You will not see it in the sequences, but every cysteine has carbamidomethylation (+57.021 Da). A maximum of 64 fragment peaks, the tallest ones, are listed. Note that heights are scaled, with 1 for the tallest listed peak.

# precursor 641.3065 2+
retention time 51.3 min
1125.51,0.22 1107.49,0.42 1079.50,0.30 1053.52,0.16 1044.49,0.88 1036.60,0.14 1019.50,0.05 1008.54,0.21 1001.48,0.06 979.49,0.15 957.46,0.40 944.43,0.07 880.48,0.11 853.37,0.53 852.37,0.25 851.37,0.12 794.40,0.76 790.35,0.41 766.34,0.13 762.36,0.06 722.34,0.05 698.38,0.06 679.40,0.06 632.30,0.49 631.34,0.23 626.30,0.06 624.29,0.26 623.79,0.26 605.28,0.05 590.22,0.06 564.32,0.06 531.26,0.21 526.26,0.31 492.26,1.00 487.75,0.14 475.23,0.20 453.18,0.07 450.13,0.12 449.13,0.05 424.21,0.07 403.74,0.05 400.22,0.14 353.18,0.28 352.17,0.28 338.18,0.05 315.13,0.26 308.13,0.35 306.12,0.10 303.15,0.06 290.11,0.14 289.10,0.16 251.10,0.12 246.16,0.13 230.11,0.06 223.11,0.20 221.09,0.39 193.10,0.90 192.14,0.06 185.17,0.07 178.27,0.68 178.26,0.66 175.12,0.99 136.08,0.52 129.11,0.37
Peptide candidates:
  GYSYYRPGYR [secure, 99%]
Formula: C60H80N16O16; Matched intensity: 57%; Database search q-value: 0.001
Assignments: 175.12 = y_1; 338.18 = y_2; 492.26 = y_4; 487.75 = y_7(2+); 531.26 = y_8(2+); 221.09 = b_2; 308.13 = b_3; 790.35 = b_6; 944.43 = b_8; 1107.49 = b_9; 475.23 = y_4-17; 631.34 = y_5-17; 794.40 = y_6-17; 957.46 = y_7-17; 1044.49 = y_8-17; 290.11 = b_3-18; 453.18 = b_4-18; 193.10 = a_2; 762.36 = a_6; 1079.50 = a_9; 632.30 = parent-18(2+); 223.11 = int. YS-28; 251.10 = int. YS; 136.08 = Y immonium

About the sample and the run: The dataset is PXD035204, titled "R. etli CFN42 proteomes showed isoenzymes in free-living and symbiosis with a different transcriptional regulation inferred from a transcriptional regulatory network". Taxonomy: Rhizobium etli CFN 42. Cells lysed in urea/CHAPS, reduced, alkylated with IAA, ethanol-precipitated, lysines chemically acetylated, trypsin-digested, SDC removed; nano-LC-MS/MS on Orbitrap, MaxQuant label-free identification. The proteins were cleaved with trypsin. Fragmentation was carried out by HCD, with LTQ as the instrument.